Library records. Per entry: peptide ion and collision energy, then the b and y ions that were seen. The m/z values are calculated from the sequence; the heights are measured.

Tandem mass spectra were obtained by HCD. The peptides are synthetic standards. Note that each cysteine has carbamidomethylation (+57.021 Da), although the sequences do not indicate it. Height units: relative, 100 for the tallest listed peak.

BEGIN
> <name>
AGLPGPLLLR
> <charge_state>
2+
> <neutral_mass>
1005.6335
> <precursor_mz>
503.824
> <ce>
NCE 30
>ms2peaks
#1 (383.253, 100) = y7^2+
#2 (765.498, 57) = y7
#3 (668.445, 21) = y6
#4 (306.216, 15) = y5^2+
#5 (611.424, 15) = y5
#6 (242.150, 6) = b3
#7 (175.119, 4) = y1
#8 (439.795, 4) = y8^2+
#9 (401.287, 3) = y3
#10 (288.203, 3) = y2
#11 (514.371, 2) = y4
#12 (334.726, 2) = y6^2+
#13 (339.203, 1) = b4
#14 (129.066, 1) = b2
#15 (396.224, 1) = b5
END

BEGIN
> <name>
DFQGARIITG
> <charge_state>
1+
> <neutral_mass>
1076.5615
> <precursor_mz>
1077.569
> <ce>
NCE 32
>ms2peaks
#1 (962.542, 100) = y9
#2 (675.321, 15) = b6
#3 (448.183, 11) = b4
#4 (391.161, 7) = b3
#5 (519.220, 6) = b5
#6 (687.415, 5) = y7
#7 (788.405, 4) = b7
#8 (263.103, 4) = b2
#9 (1002.537, 3) = b9
#10 (559.356, 2) = y5
#11 (901.489, 2) = b8
END

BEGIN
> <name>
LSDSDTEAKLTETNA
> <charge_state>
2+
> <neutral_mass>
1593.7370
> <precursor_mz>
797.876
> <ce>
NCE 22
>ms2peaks
#1 (753.352, 100) = b14^2+
#2 (204.098, 93) = y2
#3 (1290.606, 81) = b12
#4 (305.146, 74) = y3
#5 (518.209, 67) = b5
#6 (847.452, 65) = y8
#7 (696.330, 65) = b13^2+
#8 (1161.563, 61) = b11
#9 (1060.516, 57) = b10
#10 (776.415, 47) = y7
#11 (976.495, 43) = y9
#12 (1391.654, 43) = b13
#13 (434.188, 42) = y4
#14 (748.300, 40) = b7
#15 (648.320, 37) = y6
#16 (1077.542, 37) = y10
#17 (819.337, 33) = b8
#18 (316.150, 32) = b3
#19 (947.432, 31) = b9
#20 (201.123, 27) = b2
#21 (535.236, 27) = y5
#22 (1394.628, 27) = y13
#23 (619.257, 25) = b6
#24 (1279.601, 16) = y12
#25 (403.182, 14) = b4
#26 (645.807, 13) = b12^2+
END